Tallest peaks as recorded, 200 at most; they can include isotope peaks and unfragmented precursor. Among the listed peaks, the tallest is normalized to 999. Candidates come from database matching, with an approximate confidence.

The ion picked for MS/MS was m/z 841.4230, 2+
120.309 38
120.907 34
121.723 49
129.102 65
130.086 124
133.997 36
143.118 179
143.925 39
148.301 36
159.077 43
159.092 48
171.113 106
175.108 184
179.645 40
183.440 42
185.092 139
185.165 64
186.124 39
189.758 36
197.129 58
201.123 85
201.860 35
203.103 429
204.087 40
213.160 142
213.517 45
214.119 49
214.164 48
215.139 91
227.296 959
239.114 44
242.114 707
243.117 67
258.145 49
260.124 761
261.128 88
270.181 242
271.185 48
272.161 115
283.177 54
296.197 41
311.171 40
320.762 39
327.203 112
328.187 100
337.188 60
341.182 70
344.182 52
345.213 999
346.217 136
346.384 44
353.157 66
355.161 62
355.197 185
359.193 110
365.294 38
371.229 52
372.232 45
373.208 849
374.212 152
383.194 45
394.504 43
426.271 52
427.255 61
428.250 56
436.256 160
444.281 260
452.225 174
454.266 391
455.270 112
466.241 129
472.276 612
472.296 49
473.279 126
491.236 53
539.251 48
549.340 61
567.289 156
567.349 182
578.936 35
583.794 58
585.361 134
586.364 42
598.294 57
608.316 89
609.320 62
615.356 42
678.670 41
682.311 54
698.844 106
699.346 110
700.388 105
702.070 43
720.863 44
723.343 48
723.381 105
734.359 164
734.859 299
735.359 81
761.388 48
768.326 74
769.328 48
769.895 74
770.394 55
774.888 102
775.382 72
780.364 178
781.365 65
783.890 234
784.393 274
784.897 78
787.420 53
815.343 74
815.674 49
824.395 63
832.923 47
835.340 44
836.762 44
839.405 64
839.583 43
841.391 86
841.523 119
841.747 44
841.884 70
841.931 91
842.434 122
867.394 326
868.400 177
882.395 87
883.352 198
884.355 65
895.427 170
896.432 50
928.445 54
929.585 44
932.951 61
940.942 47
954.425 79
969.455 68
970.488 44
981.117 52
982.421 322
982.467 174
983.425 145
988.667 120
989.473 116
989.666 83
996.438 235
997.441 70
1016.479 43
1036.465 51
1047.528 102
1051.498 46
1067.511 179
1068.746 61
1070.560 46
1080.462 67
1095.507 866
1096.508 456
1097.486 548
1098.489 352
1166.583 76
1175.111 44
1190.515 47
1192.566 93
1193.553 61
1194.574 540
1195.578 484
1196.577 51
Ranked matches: {"TTGIVLDSGDGVTHNVP": "99%"}
Modified residues: none
Elemental formula: C71H116N20O27
Mass error: -0.3 ppm
Cleavages seen: 12 of 16
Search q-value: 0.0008
Observed mass: 1680.831 Da
Specificity: one end was not made by the enzyme
Matched peaks: 215.14: y2+ | 466.24: y4+ | 567.29: y5+ | 723.38: y7+ | 895.43: y9+ | 982.47: y10+ | 1097.49: y11+ | 203.10: b2+ | 260.12: b3+ | 373.21: b4+ | 472.28: b5+ | 585.36: b6+ | 700.39: b7+ | 787.42: b8+ | 734.36: b15++ | 783.89: b16++ | 197.13: y2-H2O+ | 311.17: y3-H2O+ | 1080.46: y11-NH3+ | 1192.57: y12-H2O+ | 1193.55: y12-NH3+ | 185.09: b2-H2O+ | 242.11: b3-H2O+ | 355.20: b4-H2O+ | 454.27: b5-H2O+ | 567.35: b6-H2O+ | 774.89: b16-H2O++ | 175.11: a2+ | 345.21: a4+ | 444.28: a5+ | 258.15: internal-GVT | 270.18: internal-GIV | 272.16: internal-TGI | 328.19: internal-VLD | 353.16: internal-THN | 371.23: internal-TGIV | 452.23: internal-VTHN | 243.12: b3-H2O+ isotope | 261.13: b3+ isotope | 271.19: internal-GIV isotope | 346.22: a4+ isotope | 374.21: b4+ isotope | 455.27: b5-H2O+ isotope | 473.28: b5+ isotope | 586.36: b6+ isotope | 784.39: b16++ isotope | 784.90: b16++ 2nd isotope | 896.43: y9+ isotope | 1098.49: y11+ isotope

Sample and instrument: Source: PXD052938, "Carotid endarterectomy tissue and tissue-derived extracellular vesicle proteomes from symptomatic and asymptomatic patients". Taxonomy: Homo sapiens. Protein digestion was performed with trypsin. Instrument used: Orbitrap Exploris 480. Fragmentation used: HCD.